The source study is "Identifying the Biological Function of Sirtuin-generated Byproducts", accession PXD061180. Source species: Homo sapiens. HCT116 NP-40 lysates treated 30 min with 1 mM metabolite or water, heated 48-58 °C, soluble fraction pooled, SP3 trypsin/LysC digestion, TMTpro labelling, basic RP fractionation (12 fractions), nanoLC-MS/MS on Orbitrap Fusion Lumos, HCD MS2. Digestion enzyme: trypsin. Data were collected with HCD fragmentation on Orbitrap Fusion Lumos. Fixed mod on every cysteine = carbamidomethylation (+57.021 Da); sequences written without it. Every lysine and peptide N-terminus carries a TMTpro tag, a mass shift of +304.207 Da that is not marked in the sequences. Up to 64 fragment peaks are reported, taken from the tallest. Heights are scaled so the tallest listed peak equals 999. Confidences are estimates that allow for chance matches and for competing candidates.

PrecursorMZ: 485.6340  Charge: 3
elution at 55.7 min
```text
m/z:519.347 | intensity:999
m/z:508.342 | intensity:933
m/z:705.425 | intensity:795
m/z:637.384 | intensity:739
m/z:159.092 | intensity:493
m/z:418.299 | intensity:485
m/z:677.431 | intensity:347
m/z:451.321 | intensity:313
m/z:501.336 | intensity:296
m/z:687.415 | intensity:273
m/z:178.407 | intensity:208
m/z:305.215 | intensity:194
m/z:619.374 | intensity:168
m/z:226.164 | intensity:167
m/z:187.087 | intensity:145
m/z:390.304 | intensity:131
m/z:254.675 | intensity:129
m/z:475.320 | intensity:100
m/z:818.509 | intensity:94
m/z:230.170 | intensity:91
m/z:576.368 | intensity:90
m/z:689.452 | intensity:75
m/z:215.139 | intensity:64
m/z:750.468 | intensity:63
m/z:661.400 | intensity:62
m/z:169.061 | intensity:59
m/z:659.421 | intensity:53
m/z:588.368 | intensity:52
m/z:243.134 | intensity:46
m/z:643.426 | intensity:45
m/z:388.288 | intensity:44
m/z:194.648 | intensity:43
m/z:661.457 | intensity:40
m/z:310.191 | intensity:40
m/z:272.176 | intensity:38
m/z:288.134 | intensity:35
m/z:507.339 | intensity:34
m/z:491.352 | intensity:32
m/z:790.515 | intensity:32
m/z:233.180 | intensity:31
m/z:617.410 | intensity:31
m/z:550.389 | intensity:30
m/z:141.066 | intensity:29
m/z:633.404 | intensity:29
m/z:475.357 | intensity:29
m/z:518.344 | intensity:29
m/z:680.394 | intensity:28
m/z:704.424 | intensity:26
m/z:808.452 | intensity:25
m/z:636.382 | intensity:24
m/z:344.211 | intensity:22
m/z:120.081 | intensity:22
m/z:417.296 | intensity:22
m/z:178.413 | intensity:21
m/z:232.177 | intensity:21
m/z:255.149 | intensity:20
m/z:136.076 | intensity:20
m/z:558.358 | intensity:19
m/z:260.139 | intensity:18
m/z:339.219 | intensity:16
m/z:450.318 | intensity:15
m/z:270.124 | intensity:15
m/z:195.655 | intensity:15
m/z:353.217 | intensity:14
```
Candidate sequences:
  ITWIEGK | 0.98
PTMs: only the fixed ones
Error: +0.8 ppm
Intensity explained: 80%
Backbone bonds with an ion: 6 of 6
Source protein: Egl nine homolog 1 (EGLN1, Q9GZT9)
Residues: 256-262
Species: Homo sapiens
Measured neutral mass: 1453.880 Da
Ions assigned:
159.092 imm(W)
215.139 IE-CO internal
226.164 y1^2
243.134 IE internal
254.675 y2^2
260.139 TW-CO internal
270.124 TW-H2O internal
288.134 TW internal
305.215 whole tag
310.191 y3-H2O^2
390.304 a1
418.299 b1
451.321 y1
491.352 a2
501.336 b2-H2O
508.342 y2
519.347 b2
619.374 y3-H2O
637.384 y3
677.431 a3
687.415 b3-H2O
705.425 b3
750.468 y4
790.515 a4
818.509 b4